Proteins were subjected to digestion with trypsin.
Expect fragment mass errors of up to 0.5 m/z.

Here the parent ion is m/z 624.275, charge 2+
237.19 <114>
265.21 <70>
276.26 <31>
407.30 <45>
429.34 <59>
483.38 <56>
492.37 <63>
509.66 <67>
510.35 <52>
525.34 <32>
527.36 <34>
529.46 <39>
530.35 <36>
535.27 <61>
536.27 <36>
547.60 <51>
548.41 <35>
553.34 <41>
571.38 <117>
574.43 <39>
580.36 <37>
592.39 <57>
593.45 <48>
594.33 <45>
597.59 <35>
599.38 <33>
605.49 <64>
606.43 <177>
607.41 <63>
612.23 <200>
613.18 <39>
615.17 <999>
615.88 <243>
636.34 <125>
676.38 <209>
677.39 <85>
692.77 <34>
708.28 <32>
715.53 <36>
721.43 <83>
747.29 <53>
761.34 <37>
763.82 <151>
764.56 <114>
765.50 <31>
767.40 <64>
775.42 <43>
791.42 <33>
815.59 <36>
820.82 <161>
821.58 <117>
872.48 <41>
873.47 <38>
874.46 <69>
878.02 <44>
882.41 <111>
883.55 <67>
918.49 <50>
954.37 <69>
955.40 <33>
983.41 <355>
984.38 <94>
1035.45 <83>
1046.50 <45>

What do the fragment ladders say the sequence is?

Precursor at m/z 624.275 and 2+, hence neutral mass 1246.535 Da.

y ladder, starting at 19.018 for water plus a proton, read from the C-terminus:
y2 276.26: +257.24 = a gap consistent with A + W, or C(+57.02) + P, or E + K/Q, or R + T
y3 407.30: +131.04 = M
y4 535.27: +127.97 = K/Q
y5 636.34: +101.07 = T
y6 767.40: +131.06 = M
y7 882.41: +115.01 = D
y8 983.41: +101.00 = T
How far from the last y ion to MH+? 264.13 = a gap consistent with T + Y

Stepping through the b ions from the N-terminus, beginning from a proton (1.007):
b2 265.21: +264.20 = a gap consistent with T + Y
b 612.23: +347.02 = a gap of unknown composition

Partial sequence: (264.20 Da)TDMT(K/Q)M(257.24 Da).

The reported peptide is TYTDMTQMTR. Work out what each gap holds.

Gap 264.20 -> TY (264.111)
Gap 257.24 -> TR (257.149)
The peptide's calculated mass is 1246.532 Da.

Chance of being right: 99%
Fragment ions:
| m/z | ion |
|---|---|
| 237.19 | a2 |
| 265.21 | b2 |
| 276.26 | y2 |
| 407.30 | y3 |
| 535.27 | y4 |
| 612.23 | b5 |
| 613.18 | b5 iso1 |
| 615.17 | precursor-H2O^2 |
| 636.34 | y5 |
| 767.40 | y6 |
| 882.41 | y7 |
| 883.55 | y7 iso1 |
| 954.37 | b8-H2O |
| 983.41 | y8 |
| 984.38 | y8 iso1 |